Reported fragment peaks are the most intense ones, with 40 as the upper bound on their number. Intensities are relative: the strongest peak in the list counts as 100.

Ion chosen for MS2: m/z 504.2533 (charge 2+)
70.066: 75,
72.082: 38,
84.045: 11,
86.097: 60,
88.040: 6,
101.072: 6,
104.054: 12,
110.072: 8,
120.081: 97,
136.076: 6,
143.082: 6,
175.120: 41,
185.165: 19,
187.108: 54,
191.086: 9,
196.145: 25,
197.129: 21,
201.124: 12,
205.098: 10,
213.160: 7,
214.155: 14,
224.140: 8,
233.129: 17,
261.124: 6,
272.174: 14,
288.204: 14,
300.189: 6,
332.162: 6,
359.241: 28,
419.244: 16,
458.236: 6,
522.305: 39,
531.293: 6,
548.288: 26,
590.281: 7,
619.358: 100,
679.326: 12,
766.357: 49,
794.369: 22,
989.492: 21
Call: QLSMEMLR
Probability correct: 99%
Modifications: none
Chemical formula: C41H74N12O13S2
Error: -1.9 ppm
Share of listed intensity explained: 29%
Protein: DNA gyrase subunit A (gyrA2, A0ABY3Z2N0)
Position in protein: 150-157
Taxon: Streptomyces rimosus
Measured neutral mass: 1006.492 Da
Residues the ladder does not order: Q1-L2
Matched peaks:
70.066: 75 [none],
72.082: 38 [none],
84.045: 11 [E-H2O immonium],
86.097: 60 [L/I immonium],
88.040: 6 [none],
101.072: 6 [a1],
104.054: 12 [M immonium],
110.072: 8 [none],
120.081: 97 [none],
136.076: 6 [none],
143.082: 6 [none],
175.120: 41 [y1],
185.165: 19 [none],
187.108: 54 [none],
191.086: 9 [none],
196.145: 25 [none],
197.129: 21 [none],
201.124: 12 [none],
205.098: 10 [none],
213.160: 7 [none],
214.155: 14 [a2],
224.140: 8 [b2-H2O],
233.129: 17 [none],
261.124: 6 [none],
272.174: 14 [none],
288.204: 14 [y2],
300.189: 6 [none],
332.162: 6 [int(LSM)],
359.241: 28 [none],
419.244: 16 [y3],
458.236: 6 [none],
522.305: 39 [none],
531.293: 6 [none],
548.288: 26 [y4],
590.281: 7 [none],
619.358: 100 [none],
679.326: 12 [y5],
766.357: 49 [y6],
794.369: 22 [none],
989.492: 21 [none]

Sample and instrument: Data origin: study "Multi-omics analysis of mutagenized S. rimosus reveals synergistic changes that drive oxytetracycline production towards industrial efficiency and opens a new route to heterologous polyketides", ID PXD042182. The sample comes from Streptomyces rimosus subsp. rimosus. Recorded for this sample: material: cells. Digestion: trypsin. The instrument in this experiment was Q Exactive HF. Processing: isotope clusters collapsed and converted to charge 1; other peaks left as measured.